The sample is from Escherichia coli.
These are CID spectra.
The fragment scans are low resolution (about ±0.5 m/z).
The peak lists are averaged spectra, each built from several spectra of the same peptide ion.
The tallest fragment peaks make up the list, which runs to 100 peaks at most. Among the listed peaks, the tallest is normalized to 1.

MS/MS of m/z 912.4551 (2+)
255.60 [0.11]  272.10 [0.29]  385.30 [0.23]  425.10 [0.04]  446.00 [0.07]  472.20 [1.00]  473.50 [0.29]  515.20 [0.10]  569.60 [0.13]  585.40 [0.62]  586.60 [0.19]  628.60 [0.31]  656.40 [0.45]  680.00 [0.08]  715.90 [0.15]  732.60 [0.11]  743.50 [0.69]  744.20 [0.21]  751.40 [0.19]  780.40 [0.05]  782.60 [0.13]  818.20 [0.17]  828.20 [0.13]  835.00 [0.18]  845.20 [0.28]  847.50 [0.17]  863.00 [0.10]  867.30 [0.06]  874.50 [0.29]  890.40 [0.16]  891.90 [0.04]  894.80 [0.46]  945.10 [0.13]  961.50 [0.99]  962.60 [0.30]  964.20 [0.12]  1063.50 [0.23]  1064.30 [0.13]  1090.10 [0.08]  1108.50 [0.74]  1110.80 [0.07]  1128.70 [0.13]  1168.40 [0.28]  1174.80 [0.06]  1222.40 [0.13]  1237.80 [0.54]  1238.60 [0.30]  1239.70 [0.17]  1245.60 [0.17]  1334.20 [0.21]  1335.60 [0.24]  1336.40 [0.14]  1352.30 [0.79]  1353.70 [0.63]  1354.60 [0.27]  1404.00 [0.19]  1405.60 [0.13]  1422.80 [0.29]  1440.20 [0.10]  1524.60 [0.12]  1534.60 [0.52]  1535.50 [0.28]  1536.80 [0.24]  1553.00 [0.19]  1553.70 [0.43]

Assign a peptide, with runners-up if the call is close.
LGMGLDEFSMSAISIPR
Posterior probability: 0.99

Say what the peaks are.
m/z 472.20: y4 or b5
m/z 961.50: y9
m/z 1108.50: y10
m/z 743.50: y7
m/z 585.40: y5
m/z 1237.80: y11
m/z 1534.60: b15-H2O
m/z 656.40: y6
m/z 962.60: y9 13C
m/z 874.50: y8
m/z 272.10: y2
m/z 1535.50: b15-H2O 13C
m/z 1168.40: b11
m/z 1335.60: y12-NH3
m/z 385.30: y3
m/z 1063.50: b10-H2O
m/z 586.60: y5 13C
m/z 1336.40: y12-NH3 13C
m/z 1064.30: b10-H2O 13C

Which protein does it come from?
Phosphoenolpyruvate-protein phosphotransferase (ptsI, P08839), residues 516 to 532.